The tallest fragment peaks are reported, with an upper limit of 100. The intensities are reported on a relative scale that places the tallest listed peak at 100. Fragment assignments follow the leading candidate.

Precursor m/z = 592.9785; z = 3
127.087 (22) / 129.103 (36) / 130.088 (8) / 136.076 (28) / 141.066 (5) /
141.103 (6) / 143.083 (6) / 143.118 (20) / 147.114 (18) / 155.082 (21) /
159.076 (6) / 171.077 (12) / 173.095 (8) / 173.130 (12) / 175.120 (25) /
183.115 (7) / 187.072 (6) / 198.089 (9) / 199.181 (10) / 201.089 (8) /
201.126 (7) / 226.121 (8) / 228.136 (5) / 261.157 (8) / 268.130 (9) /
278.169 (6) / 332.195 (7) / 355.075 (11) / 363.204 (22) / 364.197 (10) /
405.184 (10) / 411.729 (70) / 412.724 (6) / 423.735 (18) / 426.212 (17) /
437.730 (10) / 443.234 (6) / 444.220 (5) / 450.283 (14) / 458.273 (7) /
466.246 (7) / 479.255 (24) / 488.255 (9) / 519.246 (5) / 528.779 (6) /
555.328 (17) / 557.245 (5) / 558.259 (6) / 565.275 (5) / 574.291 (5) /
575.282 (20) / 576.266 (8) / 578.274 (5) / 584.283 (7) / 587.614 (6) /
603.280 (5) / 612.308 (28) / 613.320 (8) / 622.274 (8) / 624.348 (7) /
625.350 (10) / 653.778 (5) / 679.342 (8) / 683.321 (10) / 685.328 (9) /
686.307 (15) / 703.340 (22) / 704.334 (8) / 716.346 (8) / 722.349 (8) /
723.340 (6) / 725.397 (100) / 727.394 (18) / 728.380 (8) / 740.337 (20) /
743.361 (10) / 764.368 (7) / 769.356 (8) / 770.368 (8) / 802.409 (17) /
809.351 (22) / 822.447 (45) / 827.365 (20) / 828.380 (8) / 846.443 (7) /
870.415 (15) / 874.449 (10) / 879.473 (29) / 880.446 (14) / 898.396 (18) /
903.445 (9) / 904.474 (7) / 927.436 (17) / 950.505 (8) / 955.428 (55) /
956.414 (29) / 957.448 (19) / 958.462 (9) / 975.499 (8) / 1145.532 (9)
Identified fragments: 147.114 y1, 261.157 y2, 332.195 y3, 575.282 y5, 703.340 y6, 802.409 y7, 903.445 y8, 450.283 b4, 727.394 b7, 364.197 b7^2, 874.449 b8, 437.730 b8^2, 975.499 b9, 488.255 b9^2, 129.103 y1-18, 130.088 y1-17, 443.234 y4-18, 558.259 y5-17, 685.328 y6-18, 686.307 y6-17, 958.462 b9-17, 479.255 b9-18^2, 528.779 b10-18^2, 136.076 imm. Y
Candidate: VK[Methyl]AHYGGFTVQNEANK
ID confidence: fairly high
Mods: methylation on K2; Bonds covered: 9 of 15; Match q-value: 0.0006

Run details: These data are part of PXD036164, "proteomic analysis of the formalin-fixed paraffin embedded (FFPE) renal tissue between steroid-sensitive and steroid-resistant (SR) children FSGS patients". The biological material was derived from Homo sapiens. Pediatric focal segmental glomerulosclerosis patients were compared by steroid response to find proteins and pathways linked to steroid resistance. Formalin-fixed paraffin-embedded renal biopsies from steroid-sensitive and steroid-resistant patients were profiled by label-free LC-MS/MS proteomics. Recorded for this sample: material: kidney biopsy, formalin-fixed paraffin-embedded; clinical group: focal segmental glomerulosclerosis (children). Cleavage enzyme: trypsin. These are HCD spectra acquired on Q Exactive HF.